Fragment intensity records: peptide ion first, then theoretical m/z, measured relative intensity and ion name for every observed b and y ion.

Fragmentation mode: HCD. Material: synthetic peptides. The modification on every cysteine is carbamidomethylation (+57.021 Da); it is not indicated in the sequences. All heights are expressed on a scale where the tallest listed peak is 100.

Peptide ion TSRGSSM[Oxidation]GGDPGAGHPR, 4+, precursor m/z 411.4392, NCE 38
* 175.119 -> 35 <y(1)>
* 189.087 -> 2 <b(2)>
* 205.119 -> 10 <y(3)++>
* 231.126 -> 5 <y(7)+++>
* 233.630 -> 5 <y(4)++>
* 269.148 -> 7 <y(5)++>
* 272.172 -> 91 <y(2)>
* 297.659 -> 9 <y(6)++>
* 345.188 -> 5 <b(3)>
* 346.185 -> 65 <y(7)++>
* 409.231 -> 12 <y(3)>
* 466.252 -> 55 <y(4)>
* 489.242 -> 15 <b(5)>
* 537.289 -> 37 <y(5)>
* 576.274 -> 27 <b(6)>
* 594.311 -> 100 <y(6)>
* 691.363 -> 39 <y(7)>

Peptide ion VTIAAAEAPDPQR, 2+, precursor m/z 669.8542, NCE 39
* 175.119 -> 11 <y(1)>
* 201.123 -> 11 <b(2)>
* 303.178 -> 1 <y(2)>
* 314.207 -> 2 <b(3)>
* 342.177 -> 1 <y(6)++>
* 385.245 -> 2 <b(4)>
* 400.230 -> 100 <y(3)>
* 456.282 -> 1 <b(5)>
* 515.257 -> 1 <y(4)>
* 527.319 -> 1 <b(6)>
* 612.310 -> 8 <y(5)>
* 656.361 -> 1 <b(7)>
* 683.347 -> 10 <y(6)>
* 812.390 -> 6 <y(7)>
* 883.427 -> 9 <y(8)>
* 954.464 -> 9 <y(9)>
* 1025.501 -> 9 <y(10)>
* 1138.585 -> 2 <y(11)>
* 1239.633 -> 1 <y(12)>

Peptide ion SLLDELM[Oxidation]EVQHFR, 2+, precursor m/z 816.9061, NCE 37
* 175.119 -> 34 <y(1)>
* 201.123 -> 100 <b(2)>
* 322.187 -> 21 <y(2)>
* 459.246 -> 39 <y(3)>
* 587.305 -> 28 <y(4)>
* 686.373 -> 26 <y(5)>
* 815.416 -> 34 <y(6)>